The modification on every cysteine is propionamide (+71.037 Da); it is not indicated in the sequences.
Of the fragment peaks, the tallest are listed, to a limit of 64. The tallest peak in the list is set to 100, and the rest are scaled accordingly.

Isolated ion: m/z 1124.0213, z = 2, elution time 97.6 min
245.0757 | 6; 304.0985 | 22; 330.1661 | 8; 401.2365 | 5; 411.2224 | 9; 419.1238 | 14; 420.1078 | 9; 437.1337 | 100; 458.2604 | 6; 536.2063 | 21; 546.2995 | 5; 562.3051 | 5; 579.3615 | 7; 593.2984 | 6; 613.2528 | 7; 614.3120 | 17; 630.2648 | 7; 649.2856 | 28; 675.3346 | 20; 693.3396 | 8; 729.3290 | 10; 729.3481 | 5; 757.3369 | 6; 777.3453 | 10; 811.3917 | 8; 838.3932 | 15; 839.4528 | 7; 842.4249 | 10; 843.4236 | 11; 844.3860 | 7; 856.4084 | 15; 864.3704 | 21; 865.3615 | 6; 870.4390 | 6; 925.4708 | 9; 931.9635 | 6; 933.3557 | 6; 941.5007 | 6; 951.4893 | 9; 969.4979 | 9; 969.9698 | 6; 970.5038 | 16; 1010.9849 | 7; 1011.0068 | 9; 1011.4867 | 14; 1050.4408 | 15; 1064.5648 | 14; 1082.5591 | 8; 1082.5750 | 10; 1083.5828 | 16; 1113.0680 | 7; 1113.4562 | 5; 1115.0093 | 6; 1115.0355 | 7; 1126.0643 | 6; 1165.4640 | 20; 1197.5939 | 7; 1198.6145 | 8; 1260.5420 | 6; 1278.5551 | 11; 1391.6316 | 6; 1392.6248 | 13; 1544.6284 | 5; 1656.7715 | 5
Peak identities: 437.1337: y3+, 536.2063: y4+, 649.2856: y5+, 777.3453: y6+, 864.3704: y7+, 1050.4408: y9+, 1165.4640: y10+, 1278.5551: y11+, 1391.6316: y12+, 330.1661: b3+, 693.3396: b6+, 856.4084: b7+, 969.4979: b8+, 1082.5750: b9+, 1197.5939: b10+, 245.0757: y2-H2O+, 419.1238: y3-H2O+, 1260.5420: y11-H2O+, 411.2224: b4-H2O+, 675.3346: b6-H2O+, 838.3932: b7-H2O+, 951.4893: b8-H2O+, 1064.5648: b9-H2O+, 941.5007: a8+, 1115.0093: precursor-H2O++, 304.0985: internal CE
Leading candidate: VETVYTYLLDGESQLVCED, probability 99%
Mods: only the fixed ones; Molecular formula: C98H151N21O37S; Mass error: -0.9 ppm; Intensity explained: 58%; Protein: cGMP-dependent 3',5'-cyclic phosphodiesterase (PDE2A, O00408); Location: 78-96; Cleavage: one end was not made by the enzyme; Residues whose order the peaks leave open: V1-T3, V4-T6, G11-E12, C17-D19

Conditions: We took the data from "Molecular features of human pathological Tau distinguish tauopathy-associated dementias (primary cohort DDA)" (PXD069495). This sample is of Homo sapiens origin. The sample: material: cerebral cortex; clinical group: chronic traumatic encephalopathy; extract: sarkosyl-insoluble fraction. The proteins had been digested by trypsin. Acquisition instrument: timsTOF Pro.